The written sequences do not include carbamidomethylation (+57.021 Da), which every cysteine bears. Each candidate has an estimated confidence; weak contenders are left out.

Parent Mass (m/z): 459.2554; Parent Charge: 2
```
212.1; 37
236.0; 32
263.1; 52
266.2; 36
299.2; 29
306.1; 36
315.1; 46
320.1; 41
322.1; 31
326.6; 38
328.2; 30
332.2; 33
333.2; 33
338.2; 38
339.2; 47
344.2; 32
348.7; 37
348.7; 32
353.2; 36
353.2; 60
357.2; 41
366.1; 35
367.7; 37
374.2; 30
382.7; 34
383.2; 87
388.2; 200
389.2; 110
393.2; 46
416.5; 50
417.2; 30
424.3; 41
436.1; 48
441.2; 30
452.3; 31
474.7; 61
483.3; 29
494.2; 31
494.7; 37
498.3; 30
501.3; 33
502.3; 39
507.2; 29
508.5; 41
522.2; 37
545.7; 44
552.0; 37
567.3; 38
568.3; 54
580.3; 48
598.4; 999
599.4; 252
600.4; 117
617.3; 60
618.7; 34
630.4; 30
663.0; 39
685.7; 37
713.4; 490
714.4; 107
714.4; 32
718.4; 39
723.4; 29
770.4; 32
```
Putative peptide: GFDPLGLAK (95%)
Chemical formula: C43H68N10O12; Calculated mass: 916.5018 Da; Error: -6.1 ppm; Intensity explained: 48%; Bond coverage: 4 of 8; Precursor neutral mass: 916.496 Da; Residues whose order the peaks leave open: G1-F2, G6-K9
Ion assignments: 388.2 y4, 501.3 y5, 598.4 y6, 713.4 y7, 320.1 b3, 417.2 b4, 599.4 y6+i, 714.4 y7+i

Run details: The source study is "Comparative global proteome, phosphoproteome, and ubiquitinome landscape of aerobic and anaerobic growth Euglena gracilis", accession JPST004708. The sample originates from Euglena gracilis. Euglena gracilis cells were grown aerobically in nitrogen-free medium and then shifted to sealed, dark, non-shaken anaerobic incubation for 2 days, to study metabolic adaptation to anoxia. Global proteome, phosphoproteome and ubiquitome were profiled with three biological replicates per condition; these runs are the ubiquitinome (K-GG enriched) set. Recorded for this sample: strain: NIES-48; material: cells; treatment: anaerobic (sealed, dark, no shaking, 2 days); medium: nitrogen-free modified Cramer-Myers medium pH 3.5; extract: K-epsilon-GG ubiquitin remnant peptide enrichment; method: timsTOF HT, 60 min gradient, DDA. The proteins were cleaved with trypsin. Low-resolution MS/MS; allow 0.5 m/z on fragment masses.